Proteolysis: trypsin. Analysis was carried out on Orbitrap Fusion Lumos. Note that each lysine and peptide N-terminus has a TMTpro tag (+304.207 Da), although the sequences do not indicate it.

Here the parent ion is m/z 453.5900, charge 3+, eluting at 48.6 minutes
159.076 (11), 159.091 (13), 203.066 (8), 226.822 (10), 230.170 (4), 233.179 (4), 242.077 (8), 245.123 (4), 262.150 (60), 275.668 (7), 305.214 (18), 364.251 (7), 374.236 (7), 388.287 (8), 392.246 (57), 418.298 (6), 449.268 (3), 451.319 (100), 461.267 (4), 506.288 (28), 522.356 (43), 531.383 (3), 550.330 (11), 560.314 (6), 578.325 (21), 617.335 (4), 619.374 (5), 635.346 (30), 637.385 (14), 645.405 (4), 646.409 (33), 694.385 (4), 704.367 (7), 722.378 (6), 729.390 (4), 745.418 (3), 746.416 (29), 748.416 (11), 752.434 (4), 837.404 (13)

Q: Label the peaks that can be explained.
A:
451.319  y1 +K
522.356  y2 +A
637.385  y3 +D
392.246  b1 +S
578.325  b2 +W
635.346  b3 +G
722.378  b4 +S
837.404  b5 +D
619.374  y3-H2O
560.314  b2-H2O
617.335  b3-H2O
704.367  b4-H2O
364.251  a1
550.330  a2
694.385  a4
203.066  SD internal
159.091  immonium W
305.214  whole tag

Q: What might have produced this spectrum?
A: SWGSDAK
How sure: high, 99%
Close rivals: none

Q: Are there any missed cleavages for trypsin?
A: The peptide contains none.

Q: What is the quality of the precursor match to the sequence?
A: The mass error is -0.4 ppm, as the calculated m/z is 453.5902.

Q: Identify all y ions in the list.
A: y1, y2 and y3.

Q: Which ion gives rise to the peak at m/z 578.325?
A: The peak at m/z 578.325 is assigned to b2, which represents the first 2 residues (SW), charge 1+.